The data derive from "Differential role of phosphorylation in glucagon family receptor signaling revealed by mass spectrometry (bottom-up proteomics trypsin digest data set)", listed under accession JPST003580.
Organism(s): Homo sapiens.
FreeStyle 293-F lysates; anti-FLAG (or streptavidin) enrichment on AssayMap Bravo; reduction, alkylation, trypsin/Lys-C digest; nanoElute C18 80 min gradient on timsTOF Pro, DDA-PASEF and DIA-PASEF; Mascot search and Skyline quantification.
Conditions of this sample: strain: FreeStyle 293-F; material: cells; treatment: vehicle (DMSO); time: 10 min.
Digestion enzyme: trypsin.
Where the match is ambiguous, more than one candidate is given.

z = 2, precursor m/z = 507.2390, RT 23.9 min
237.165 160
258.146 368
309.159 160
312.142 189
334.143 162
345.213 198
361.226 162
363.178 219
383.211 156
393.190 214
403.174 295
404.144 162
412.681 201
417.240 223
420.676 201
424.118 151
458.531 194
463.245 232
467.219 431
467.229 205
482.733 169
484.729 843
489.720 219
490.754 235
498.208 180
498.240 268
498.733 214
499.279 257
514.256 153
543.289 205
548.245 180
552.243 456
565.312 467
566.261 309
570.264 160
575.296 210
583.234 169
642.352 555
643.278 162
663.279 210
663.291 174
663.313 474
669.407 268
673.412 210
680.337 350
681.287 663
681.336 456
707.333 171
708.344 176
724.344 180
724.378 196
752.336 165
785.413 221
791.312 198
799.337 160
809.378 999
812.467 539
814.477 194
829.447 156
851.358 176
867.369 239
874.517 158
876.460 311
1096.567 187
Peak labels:
* 565.31 = y4
* 680.34 = y5 +D
* 809.38 = y6 +E
* 334.14 = b2 +[Carbamidomethyl]-FE
* 752.34 = b5 +DRF
* 867.37 = b6 +D
* 663.31 = y5-NH3
* 724.34 = a5
* 498.24 = prec-H2O 2+
* 498.73 = prec-NH3 2+
Ranking:
  [Carbamidomethyl]-FEDRFDK | 0.70